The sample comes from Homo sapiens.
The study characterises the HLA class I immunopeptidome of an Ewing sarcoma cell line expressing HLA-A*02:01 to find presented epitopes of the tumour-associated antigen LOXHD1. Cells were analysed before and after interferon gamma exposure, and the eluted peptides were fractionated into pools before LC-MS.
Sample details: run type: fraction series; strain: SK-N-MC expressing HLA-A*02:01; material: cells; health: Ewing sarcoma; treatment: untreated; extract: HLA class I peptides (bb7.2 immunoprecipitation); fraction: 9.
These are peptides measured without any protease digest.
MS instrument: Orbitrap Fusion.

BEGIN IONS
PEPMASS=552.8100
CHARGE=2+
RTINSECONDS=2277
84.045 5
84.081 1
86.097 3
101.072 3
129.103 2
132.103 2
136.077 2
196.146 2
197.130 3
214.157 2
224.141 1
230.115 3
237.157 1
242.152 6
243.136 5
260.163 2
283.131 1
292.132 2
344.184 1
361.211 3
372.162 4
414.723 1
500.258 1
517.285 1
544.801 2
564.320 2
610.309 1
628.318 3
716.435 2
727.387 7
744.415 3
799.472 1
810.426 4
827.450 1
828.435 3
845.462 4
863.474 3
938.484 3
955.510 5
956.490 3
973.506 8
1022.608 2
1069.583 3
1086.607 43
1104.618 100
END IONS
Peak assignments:
m/z 132.10: y1
m/z 260.16: y2
m/z 361.21: y3
m/z 716.44: y6
m/z 863.47: y7
m/z 242.15: b2
m/z 517.29: b4
m/z 744.42: b6
m/z 845.46: b7
m/z 243.14: y2-NH3
m/z 344.18: y3-NH3
m/z 799.47: y7-CH4SO
m/z 224.14: b2-H2O
m/z 372.16: b3-NH3
m/z 500.26: b4-NH3
m/z 628.32: b5-NH3
m/z 727.39: b6-NH3
m/z 827.45: b7-H2O
m/z 828.44: b7-NH3
m/z 414.72: b7-NH3++
m/z 955.51: b8-H2O
m/z 956.49: b8-NH3
m/z 101.07: a1
m/z 214.16: a2
m/z 1104.62: precursor
m/z 84.05: immonium Q-NH3
m/z 84.08: immonium K-NH3
m/z 86.10: immonium L/I
Call: QLM[+15.9949]KQVTQL [0.99]
Modifications: oxidation on M3
Chemical formula: C47H85N13O15S
Calculated monoisotopic mass: 1103.6009 Da
Precursor error: +4.1 ppm
Share of listed intensity explained: 68%
Bond coverage: 6 of 8
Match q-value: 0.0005
Neutral mass: 1103.605 Da